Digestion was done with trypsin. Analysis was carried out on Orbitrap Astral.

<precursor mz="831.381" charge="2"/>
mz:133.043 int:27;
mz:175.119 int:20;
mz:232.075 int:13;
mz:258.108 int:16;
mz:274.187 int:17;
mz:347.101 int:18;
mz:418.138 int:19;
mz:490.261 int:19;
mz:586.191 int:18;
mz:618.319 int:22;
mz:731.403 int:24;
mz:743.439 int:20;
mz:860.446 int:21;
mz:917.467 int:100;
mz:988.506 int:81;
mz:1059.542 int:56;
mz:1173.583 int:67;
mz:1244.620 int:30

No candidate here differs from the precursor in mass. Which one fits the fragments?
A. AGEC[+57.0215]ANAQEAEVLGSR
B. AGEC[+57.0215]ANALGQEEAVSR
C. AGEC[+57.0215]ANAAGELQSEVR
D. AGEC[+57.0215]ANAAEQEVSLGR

AGEC[+57.0215]ANAAGELQSEVR, candidate C. Matched b and y ions stand at 9 for A, 7 for B, 13 for C and 8 for D.

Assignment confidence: 0.99
Marked peaks:
175.119,y1+
274.187,y2+
490.261,y4+
618.319,y5+
731.403,y6+
860.446,y7+
917.467,y8+
988.506,y9+
1059.542,y10+
1173.583,y11+
1244.620,y12+
258.108,b3+
418.138,b4+
586.191,b6-NH3+
232.075,int. C[+57.0215]A
347.101,int. GEC[+57.0215]
133.043,Imm-C(cam)